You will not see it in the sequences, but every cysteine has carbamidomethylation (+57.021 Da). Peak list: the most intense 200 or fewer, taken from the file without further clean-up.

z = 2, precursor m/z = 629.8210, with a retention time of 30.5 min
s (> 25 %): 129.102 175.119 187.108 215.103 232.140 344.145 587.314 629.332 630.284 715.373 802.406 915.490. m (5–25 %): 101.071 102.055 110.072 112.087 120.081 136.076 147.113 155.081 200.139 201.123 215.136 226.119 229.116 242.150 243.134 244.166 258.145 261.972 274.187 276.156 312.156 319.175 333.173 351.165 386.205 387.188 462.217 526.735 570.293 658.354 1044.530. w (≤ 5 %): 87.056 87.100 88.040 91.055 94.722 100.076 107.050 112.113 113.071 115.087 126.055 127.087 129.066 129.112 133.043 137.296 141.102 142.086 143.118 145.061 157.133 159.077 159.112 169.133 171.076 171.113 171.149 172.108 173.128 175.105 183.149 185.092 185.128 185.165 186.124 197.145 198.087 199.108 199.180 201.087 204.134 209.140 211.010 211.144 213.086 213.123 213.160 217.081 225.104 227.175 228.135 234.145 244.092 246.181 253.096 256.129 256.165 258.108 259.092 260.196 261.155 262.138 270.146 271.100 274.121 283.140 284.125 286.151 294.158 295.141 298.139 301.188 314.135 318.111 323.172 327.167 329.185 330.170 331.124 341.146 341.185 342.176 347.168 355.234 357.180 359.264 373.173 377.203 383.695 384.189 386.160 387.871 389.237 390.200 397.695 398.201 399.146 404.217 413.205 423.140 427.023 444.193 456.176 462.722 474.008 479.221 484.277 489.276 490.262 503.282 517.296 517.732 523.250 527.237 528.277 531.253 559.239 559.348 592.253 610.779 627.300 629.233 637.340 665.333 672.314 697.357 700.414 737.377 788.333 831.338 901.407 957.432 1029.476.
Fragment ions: 88.040 a1, 101.071 int GA-CO, 102.055 imm(E), 112.087 imm(R-NH3), 129.066 int GA, 129.112 imm(R), 145.061 int SG, 173.128 int LS-CO, 175.119 y1, 185.092 int PS, 187.108 a2, 201.123 int LS, 215.103 b2, 217.081 int SE, 226.119 int GAP, 229.116 int VE, 243.134 int EL, 256.129 int APS, 258.145 int LSG, 274.187 y2, 314.135 int PSE, 344.145 b3, 386.205 y3-NH3, 387.188 int ELSG, 413.205 int PSEV, 490.262 y4, 570.293 y5-NH3, 587.314 y5, 658.354 y6, 672.314 b7, 697.357 y7-H2O, 715.373 y7, 802.406 y8, 915.490 y9, 1044.530 y10
Peptide call: DVELSGAPSEVR, 0.90
Modified residues: none
Calculated monoisotopic mass: 1257.6201 Da
Precursor error: +5.8 ppm
Explained intensity: 51%
Backbone bonds with an ion: 9 of 11
Precursor neutral mass: 1257.627 Da

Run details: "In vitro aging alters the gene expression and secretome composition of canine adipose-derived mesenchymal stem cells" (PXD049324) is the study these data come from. Sample organism: Canis lupus familiaris. Conditions of this sample: strain: adipose-derived mesenchymal stem cells; material: secretome (conditioned culture medium); health: healthy donor; medium: serum-free DMEM low glucose, 48 h; extract: TCA/deoxycholate protein precipitation, trypsin digest. The proteins had been digested by trypsin. Spectra from Q Exactive Plus.